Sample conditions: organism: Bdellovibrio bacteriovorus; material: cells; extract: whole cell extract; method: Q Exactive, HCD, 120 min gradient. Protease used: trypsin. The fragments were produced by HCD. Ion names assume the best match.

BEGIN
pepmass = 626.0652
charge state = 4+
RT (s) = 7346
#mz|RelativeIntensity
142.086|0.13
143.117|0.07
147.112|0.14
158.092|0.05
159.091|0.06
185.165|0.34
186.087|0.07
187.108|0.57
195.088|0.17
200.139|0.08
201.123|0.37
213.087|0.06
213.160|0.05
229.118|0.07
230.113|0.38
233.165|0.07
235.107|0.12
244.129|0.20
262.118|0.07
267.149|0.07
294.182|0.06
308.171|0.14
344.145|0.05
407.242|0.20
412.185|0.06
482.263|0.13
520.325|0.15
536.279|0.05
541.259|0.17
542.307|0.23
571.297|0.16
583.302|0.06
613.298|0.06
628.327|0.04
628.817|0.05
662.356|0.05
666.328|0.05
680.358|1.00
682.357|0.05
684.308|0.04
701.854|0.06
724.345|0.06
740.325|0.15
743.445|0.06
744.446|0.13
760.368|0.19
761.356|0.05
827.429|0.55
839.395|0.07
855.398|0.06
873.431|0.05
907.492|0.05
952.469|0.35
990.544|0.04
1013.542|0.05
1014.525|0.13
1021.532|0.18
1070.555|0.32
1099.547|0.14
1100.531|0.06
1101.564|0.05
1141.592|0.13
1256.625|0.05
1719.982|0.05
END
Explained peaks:
m/z 147.112: y1
m/z 294.182: y2
m/z 482.263: y4
m/z 583.302: y5
m/z 680.358: y6
m/z 827.429: y7
m/z 1013.542: y8
m/z 1070.555: y9
m/z 1141.592: y10
m/z 571.297: y10++
m/z 628.327: y11++
m/z 701.854: y12++
m/z 213.160: b2
m/z 407.242: b4
m/z 520.325: b5
m/z 952.469: b9
m/z 1099.547: b10
m/z 662.356: y6-H2O
m/z 185.165: a2
m/z 158.092: internal-NA-CO
m/z 186.087: internal-NA
m/z 195.088: internal-GH
m/z 201.123: internal-LS
m/z 244.129: internal-GK[Carboxymethyl]
m/z 262.118: internal-FN
m/z 308.171: internal-GHL
Proposed sequence: LVGHLSTEDFFNAGK[Carboxymethyl]FPTSTFK (prob. 0.75)
Neutral mass: 2500.232 Da